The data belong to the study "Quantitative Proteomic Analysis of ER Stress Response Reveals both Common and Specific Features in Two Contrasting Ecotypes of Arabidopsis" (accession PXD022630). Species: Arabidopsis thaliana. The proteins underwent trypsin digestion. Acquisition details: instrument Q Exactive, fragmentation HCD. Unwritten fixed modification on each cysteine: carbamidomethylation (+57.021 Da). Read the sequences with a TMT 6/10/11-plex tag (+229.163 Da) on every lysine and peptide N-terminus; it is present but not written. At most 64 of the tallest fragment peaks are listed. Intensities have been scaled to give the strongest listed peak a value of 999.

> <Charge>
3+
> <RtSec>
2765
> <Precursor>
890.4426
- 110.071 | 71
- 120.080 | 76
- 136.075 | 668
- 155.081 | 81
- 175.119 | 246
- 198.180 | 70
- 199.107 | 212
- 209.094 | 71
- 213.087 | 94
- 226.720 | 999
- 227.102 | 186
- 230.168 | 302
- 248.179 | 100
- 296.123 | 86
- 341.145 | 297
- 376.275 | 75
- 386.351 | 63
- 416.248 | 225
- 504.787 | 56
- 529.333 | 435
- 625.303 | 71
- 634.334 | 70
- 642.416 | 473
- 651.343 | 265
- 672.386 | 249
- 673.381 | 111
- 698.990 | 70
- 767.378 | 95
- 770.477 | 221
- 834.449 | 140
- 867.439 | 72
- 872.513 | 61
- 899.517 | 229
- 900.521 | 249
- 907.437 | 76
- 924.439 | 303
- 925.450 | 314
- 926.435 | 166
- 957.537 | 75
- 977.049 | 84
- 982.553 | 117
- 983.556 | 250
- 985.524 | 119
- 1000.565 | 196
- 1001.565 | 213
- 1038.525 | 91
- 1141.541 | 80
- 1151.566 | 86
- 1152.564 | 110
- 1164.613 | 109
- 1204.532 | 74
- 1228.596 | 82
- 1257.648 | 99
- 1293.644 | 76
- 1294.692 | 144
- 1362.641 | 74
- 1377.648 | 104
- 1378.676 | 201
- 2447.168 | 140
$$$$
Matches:
1) WILQETYEPENLGTDSFLER, 99%
PTMs: only the fixed ones; Calculated monoisotopic mass: 2668.3224 Da; Precursor mass error: -6.1 ppm
Ions assigned: 136.08 -> imm. Y, 642.42 -> b3, 529.33 -> b2, 925.45 -> y8 M+1, 924.44 -> y8, 230.17 -> whole tag, 341.15 -> PEN internal, 651.34 -> y5, 900.52 -> b5 M+1, 175.12 -> y1, 899.52 -> b5, 416.25 -> b1, 770.48 -> b4, 1001.57 -> b6 M+1, 199.11 -> EP-CO internal, 1000.57 -> b6, 227.10 -> EP internal, 982.55 -> b6-H2O, 1152.56 -> y10 M+1, 1151.57 -> y10, 120.08 -> imm. F, 209.09 -> EP-H2O internal